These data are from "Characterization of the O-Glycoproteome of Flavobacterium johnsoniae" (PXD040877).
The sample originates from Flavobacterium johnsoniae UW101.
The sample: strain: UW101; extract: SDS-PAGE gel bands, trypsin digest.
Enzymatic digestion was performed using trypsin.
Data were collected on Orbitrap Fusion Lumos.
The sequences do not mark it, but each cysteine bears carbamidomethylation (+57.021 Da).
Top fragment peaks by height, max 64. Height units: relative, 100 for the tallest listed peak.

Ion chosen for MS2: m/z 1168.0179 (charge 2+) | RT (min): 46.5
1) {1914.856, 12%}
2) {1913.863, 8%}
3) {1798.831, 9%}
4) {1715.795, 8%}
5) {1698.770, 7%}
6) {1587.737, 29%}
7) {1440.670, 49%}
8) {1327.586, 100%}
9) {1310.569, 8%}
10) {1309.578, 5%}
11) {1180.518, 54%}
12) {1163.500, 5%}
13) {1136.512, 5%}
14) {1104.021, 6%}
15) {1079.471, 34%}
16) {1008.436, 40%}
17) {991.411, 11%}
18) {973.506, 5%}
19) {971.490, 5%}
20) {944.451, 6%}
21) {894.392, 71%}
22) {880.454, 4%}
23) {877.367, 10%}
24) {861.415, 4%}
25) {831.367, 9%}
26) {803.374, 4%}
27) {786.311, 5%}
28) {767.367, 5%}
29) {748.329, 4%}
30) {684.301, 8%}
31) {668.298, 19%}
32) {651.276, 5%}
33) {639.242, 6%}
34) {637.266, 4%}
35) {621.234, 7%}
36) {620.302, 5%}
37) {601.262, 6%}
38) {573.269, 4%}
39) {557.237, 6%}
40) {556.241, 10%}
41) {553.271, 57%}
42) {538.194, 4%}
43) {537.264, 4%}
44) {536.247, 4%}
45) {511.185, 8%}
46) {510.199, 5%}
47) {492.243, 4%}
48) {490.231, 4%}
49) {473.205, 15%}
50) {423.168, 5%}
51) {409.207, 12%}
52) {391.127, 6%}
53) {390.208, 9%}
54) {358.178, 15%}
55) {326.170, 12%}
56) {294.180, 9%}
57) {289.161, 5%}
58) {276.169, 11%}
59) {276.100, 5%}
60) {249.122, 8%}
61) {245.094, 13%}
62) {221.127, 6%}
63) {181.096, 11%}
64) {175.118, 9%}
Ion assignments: y1 at 175.118 | b2-CH4SO at 181.096 | internal-FT-CO at 221.127 | b2 at 245.094 | internal-FT at 249.122 | internal-M[Oxidation]Q at 276.100 | y2 at 289.161 | b3-CH4SO at 294.180 | internal-PLD at 326.170 | b3 at 358.178 | y3 at 390.208 | internal-DM[Oxidation]Q at 391.127 | b4-CH4SO at 409.207 | internal-M[Oxidation]QF at 423.168 | b4 at 473.205 | y4-NH3 at 536.247 | internal-DM[Oxidation]QF at 538.194 | y4 at 553.271 | b5-CH4SO at 556.241 | internal-PLDM[Oxidation]Q at 601.262 | y5-NH3 at 651.276 | y5 at 668.298 | b6-CH4SO at 684.301 | internal-PLDM[Oxidation]QF at 748.329 | b7-CH4SO at 831.367 | y7 at 894.392 | b8-CH4SO at 944.451 | y9 at 1079.471 | y10-NH3 at 1163.500 | y10 at 1180.518 | b11-NH3 at 1310.569 | y12 at 1440.670 | y13 at 1587.737 | y14-NH3 at 1698.770 | y14 at 1715.795 | y15-CH4SO at 1798.831 | y16-CH4SO at 1913.863 | y16-CH4SO+i at 1914.856
Peptide call: M[Oxidation]PLDM[Oxidation]QFIFTANPEDYTNR 99%
Calculated monoisotopic mass: 2334.0297 Da; Error: -3.6 ppm; Share of listed intensity explained: 67%; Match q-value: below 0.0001; Observed mass: 2334.021 Da